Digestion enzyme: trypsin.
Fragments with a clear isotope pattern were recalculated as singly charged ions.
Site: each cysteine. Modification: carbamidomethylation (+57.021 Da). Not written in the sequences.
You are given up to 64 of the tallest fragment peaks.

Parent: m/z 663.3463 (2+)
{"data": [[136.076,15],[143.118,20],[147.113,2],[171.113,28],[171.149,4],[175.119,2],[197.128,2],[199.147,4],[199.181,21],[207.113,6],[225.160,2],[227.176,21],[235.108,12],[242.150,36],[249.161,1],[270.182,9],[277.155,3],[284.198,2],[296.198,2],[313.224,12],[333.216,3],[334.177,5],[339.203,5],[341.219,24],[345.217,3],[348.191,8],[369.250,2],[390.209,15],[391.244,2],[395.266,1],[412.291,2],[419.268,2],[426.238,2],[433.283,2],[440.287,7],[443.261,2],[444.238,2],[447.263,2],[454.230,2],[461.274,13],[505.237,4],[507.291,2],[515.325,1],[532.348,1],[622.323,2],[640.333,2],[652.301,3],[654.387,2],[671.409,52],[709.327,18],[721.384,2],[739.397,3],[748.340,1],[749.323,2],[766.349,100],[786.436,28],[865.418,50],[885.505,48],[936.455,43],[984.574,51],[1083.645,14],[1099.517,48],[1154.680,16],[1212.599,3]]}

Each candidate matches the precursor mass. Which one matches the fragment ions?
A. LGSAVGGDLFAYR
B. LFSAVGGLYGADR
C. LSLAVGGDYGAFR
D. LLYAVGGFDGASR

Best fit: D
b and y ion matches: 3 for A, 4 for B, 2 for C and 12 for D.

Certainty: firm
Peak identities: immonium Y (136.076), int AV-CO (143.118), int AV (171.113), y(1) (175.119), a(2) (199.181), int YA-CO (207.113), b(2) (227.176), int YA (235.108), int LY-CO (249.161), int LY (277.155), int YAV (334.177), int LYA (348.191), y(4) (390.209), a(4) (433.283), b(4)-H2O (443.261), int LYAV (447.263), b(4) (461.274), y(5) (505.237), y(6) (652.301), y(7) (709.327), y(8)-H2O (748.340), y(8)-NH3 (749.323), y(8) (766.349), y(9) (865.418), y(10) (936.455), y(11) (1099.517), y(12) (1212.599)